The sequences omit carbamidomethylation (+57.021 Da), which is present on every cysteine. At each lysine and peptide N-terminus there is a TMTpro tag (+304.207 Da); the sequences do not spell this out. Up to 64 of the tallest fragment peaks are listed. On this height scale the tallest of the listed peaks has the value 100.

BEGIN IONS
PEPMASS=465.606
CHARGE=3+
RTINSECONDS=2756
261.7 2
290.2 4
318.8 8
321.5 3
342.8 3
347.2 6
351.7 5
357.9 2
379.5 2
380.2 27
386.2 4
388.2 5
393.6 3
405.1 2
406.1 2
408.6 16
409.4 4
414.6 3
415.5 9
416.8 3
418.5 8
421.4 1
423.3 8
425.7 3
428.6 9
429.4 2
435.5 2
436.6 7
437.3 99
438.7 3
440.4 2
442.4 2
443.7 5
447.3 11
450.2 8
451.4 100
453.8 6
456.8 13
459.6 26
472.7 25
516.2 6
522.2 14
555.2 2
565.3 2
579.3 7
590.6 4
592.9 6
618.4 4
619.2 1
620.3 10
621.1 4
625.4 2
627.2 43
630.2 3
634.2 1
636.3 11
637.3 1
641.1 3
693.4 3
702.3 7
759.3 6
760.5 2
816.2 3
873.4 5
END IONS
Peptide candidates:
#1 PNWGGGAK [99%]
Modifications: only the fixed ones
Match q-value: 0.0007
Protein's organism: Homo sapiens
Precursor neutral mass: 1393.796 Da
Fragment matches:
ion	m/z
y1	451.4
y2	522.2
y3	579.3
y4	636.3
y4(2+)	318.8
y5	693.4
y5(2+)	347.2
b2	516.2
b3	702.3
b4	759.3
b4(2+)	380.2
b5	816.2
b5(2+)	408.6
b6	873.4
b6(2+)	437.3
b7(2+)	472.7
precursor-H2O(3+)	459.6
y4 M+1	637.3
b4 M+1	760.5

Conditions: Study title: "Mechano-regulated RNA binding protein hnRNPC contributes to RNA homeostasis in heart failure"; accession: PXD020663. Sampled organism(s): Homo sapiens. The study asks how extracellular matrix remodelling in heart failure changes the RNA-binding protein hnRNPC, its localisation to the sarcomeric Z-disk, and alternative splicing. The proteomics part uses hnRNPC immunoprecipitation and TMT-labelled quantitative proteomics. The digesting enzyme was trypsin. Acquisition details: instrument Orbitrap Fusion Lumos, fragmentation CID. Low-resolution MS/MS; allow 0.5 m/z on fragment masses.